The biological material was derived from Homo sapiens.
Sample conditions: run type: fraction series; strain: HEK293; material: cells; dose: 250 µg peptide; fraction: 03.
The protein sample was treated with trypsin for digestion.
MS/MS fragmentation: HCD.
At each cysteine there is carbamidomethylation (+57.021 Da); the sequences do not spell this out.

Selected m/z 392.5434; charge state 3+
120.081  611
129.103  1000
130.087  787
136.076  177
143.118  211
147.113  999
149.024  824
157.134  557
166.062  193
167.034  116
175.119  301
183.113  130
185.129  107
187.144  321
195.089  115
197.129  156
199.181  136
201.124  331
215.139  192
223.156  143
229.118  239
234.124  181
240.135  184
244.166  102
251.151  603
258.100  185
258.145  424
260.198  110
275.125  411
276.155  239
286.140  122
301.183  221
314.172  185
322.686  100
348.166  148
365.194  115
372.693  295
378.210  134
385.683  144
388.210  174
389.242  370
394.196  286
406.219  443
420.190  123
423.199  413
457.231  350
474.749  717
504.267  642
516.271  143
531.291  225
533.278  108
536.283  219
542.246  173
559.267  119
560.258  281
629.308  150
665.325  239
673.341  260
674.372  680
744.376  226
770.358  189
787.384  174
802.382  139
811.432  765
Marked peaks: y1-H2O at 129.10, y1 at 147.11, y1-NH3 at 130.09, y7 at 811.43, y8++ at 474.75, y6 at 674.37, y4 at 504.27, y7++ at 406.22, y2-H2O at 258.15, int HGID at 423.20, y3 at 389.24, b7++ at 394.20, y2 at 276.16, y9++ at 531.29, b7 at 787.38, int LHH at 388.21, int GID at 286.14, b3 at 365.19
Best match: [Carbamyl]-ALHHGIDLEK
Conf.: 99%
Other contenders: none in contention
Chemical formula: C51H82N16O16
Calculated monoisotopic mass: 1174.6095 Da
From protein: Aspartate--tRNA ligase, cytoplasmic (DARS1, P14868)
Location: 442-451
Stretches of unproven order: G5-I6